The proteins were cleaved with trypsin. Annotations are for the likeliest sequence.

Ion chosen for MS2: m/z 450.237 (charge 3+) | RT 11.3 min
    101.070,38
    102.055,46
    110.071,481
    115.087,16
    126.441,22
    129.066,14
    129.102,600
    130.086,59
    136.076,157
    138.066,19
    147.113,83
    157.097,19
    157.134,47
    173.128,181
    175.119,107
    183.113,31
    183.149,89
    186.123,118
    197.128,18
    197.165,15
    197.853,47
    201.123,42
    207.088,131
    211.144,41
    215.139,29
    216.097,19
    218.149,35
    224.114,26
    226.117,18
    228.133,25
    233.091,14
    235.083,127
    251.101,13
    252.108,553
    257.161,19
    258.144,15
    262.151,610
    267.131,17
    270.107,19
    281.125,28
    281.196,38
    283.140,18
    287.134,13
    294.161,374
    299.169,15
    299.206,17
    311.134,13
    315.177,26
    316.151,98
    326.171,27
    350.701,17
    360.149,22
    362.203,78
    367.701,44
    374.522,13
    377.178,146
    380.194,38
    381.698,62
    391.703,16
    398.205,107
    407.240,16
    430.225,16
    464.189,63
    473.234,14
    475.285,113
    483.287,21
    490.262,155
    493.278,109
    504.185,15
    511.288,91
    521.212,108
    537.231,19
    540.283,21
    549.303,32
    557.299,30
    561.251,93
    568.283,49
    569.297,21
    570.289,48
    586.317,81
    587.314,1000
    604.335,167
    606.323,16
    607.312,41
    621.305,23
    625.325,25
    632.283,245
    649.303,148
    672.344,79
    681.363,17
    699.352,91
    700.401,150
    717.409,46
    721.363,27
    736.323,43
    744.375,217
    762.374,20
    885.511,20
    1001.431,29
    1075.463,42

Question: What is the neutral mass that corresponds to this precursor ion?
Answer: Multiplying (m/z − 1.00728) by 3 gives a neutral mass of 1347.689 Da.

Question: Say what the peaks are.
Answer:
587.31: y5-NH3
129.10: y1-H2O
294.16: y5-NH3^2
632.28: b5
604.34: y5
700.40: y6-NH3
475.29: y4
561.25: b4
147.11: y1
586.32: y5-H2O
362.20: y3
130.09: y1-NH3
568.28: b5-CH4SO
102.06: imm. E
717.41: y6
101.07: imm. Q
281.13: b4^2
257.16: y2-H2O
350.70: y6-NH3^2
681.36: b6-CH4SO
258.14: y2-NH3

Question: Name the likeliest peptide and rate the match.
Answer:
  M(ox)REQAIELSQK: 90%

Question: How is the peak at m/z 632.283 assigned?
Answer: Assignment for m/z 632.283: b5, i.e. the first 5 residues (MREQA), charge 1+.

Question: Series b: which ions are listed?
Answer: b4 and b5.

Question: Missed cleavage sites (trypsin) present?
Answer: missed=1; after R2.